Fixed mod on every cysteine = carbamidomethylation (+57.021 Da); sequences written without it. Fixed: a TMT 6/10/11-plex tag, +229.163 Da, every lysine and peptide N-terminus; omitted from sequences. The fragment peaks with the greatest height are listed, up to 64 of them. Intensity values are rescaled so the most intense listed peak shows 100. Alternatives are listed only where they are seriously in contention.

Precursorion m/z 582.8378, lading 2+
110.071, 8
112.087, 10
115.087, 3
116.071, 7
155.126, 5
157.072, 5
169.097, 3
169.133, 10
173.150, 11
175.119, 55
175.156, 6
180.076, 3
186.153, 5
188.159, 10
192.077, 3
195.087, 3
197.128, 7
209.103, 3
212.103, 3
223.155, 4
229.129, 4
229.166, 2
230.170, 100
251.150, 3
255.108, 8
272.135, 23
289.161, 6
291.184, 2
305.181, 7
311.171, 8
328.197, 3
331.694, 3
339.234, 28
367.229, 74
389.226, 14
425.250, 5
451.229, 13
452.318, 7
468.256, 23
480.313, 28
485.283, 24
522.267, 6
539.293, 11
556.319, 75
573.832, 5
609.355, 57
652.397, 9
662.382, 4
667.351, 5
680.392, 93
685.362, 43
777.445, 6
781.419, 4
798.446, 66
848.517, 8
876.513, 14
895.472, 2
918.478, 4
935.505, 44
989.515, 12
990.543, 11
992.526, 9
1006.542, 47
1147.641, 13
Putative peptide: HIEAPVNR [0.99]
Formula: C48[13C]4H86N15[15N]O14
Theoretical neutral mass: 1163.6614 Da
Mass error: -0.3 ppm
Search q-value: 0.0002
Measured neutral mass: 1163.661 Da
Explained peaks:
imm(H) 110.07
imm(R-NH3) 112.09
AP internal 169.10
PV-CO internal 169.13
y1 175.12
PV internal 197.13
tag ion 230.17
y2-NH3 272.14
y2 289.16
PVN internal 311.17
b4-H2O 2+ 331.69
a1 339.23
b1 367.23
b5 2+ 389.23
a2 452.32
y4-NH3 468.26
b2 480.31
y4 485.28
y5-NH3 539.29
y5 556.32
p-H2O 2+ 573.83
b3 609.36
a4 652.40
b4-H2O 662.38
y6-H2O 667.35
b4 680.39
y6 685.36
b5 777.45
y7-NH3 781.42
y7 798.45
a6 848.52
b6 876.51

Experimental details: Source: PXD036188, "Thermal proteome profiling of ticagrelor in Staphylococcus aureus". Source species: Staphylococcus aureus. The proteins underwent trypsin digestion. Note that the instrument was Q Exactive.